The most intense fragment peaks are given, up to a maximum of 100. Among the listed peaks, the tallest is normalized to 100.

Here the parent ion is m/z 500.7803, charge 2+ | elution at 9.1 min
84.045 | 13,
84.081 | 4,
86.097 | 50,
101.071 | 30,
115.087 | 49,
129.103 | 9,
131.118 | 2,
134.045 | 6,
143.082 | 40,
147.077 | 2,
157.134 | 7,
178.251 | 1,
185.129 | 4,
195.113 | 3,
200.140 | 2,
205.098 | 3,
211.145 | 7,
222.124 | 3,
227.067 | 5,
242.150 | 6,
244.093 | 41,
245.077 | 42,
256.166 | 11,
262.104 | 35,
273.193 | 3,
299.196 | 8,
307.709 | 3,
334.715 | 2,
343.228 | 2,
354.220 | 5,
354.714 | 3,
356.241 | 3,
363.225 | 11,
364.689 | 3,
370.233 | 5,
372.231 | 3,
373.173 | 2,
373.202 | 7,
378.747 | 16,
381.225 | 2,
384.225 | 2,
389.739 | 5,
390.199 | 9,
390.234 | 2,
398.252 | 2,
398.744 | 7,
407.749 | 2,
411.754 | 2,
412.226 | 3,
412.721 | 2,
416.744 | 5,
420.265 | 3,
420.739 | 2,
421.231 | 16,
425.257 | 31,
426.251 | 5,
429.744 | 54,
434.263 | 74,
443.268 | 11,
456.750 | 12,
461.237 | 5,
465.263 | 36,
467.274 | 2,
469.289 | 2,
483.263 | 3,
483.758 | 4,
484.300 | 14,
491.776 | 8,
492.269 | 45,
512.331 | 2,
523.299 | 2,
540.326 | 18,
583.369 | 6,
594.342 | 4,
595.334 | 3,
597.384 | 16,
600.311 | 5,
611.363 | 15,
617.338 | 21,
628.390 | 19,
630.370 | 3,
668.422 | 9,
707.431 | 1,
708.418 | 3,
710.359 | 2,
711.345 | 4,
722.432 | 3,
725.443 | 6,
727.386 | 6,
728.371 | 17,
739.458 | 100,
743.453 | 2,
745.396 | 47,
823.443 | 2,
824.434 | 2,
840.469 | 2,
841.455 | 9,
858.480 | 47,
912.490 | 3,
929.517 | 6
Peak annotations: y1 = 134.045; y2 = 262.104; y3 = 390.199; y4 = 461.237; y5 = 617.338; y6 = 745.396; y6++ = 373.202; y7 = 858.480; y7++ = 429.744; y8 = 929.517; y8++ = 465.263; b2 = 143.082; b3 = 256.166; b4 = 384.225; b5 = 540.326; b6 = 611.363; b7 = 739.458; b7++ = 370.233; b8++ = 434.263; y2-H2O = 244.093; y2-NH3 = 245.077; y3-NH3 = 373.173; y5-NH3 = 600.311; y6-H2O = 727.386; y6-NH3 = 728.371; y6-NH3++ = 364.689; y7-H2O = 840.469; y7-NH3 = 841.455; y7-H2O++ = 420.739; y7-NH3++ = 421.231; y8-NH3 = 912.490; y8-NH3++ = 456.750; b5-NH3 = 523.299; b6-NH3 = 594.342; b7-NH3 = 722.432; b8-H2O++ = 425.257; a2 = 115.087; a5 = 512.331; a6 = 583.369; p-H2O++ = 491.776; p-NH3++ = 492.269; int(AL-CO) = 157.134; int(AL) = 185.129; int(AK) = 200.140; int(LQ) = 242.150; int(RAK) = 356.241; int(LQR) = 398.252; int(ALQR) = 469.289; int(QRAK) = 484.300; Q-NH3 immonium = 84.045; K-NH3 immonium = 84.081; L/I immonium = 86.097; Q immonium = 101.071
Candidate peptides:
#1 AALQRAKQD (0.99)
PTMs: none
Elemental formula: C41H73N15O14
Precursor error: -0.1 ppm
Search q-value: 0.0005
Specificity: one end was not made by the enzyme

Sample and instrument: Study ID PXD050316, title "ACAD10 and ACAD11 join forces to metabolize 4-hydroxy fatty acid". The sample comes from Homo sapiens. Recorded for this sample: material: cell lysate affinity pull-down; extract: anti-HA pull-down. The peptides come from proteins digested with Glu-C. Acquisition: HCD on Orbitrap Fusion Lumos.